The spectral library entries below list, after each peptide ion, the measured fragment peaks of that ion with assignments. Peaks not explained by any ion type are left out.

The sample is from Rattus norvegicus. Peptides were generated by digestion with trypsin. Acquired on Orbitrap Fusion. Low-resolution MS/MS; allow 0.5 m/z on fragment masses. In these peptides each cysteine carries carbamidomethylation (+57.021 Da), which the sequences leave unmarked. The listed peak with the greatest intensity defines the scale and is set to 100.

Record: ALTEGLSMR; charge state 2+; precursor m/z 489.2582
157.15 / 100 <a2>
167.19 / 37 <b2-H2O>
175.19 / 31 <y1>
185.20 / 43 <b2>
258.16 / 10 <a3>
268.21 / 10 <b3-H2O>
286.27 / 6 <b3>
288.22 / 13 <y2-H2O>
289.15 / 14 <y2-NH3>
306.22 / 8 <y2>
376.19 / 14 <y3-NH3>
393.27 / 22 <y3>
394.20 / 4 <y3 13C>
397.37 / 9 <y7++ or b4-H2O>
506.39 / 14 <y4>
563.37 / 93 <y5>
564.30 / 19 <y5 13C>
692.40 / 34 <y6>
693.34 / 13 <y6 13C>
793.44 / 67 <y7>
794.42 / 20 <y7 13C>
803.46 / 15 <b8>
Estimated confidence: 0.99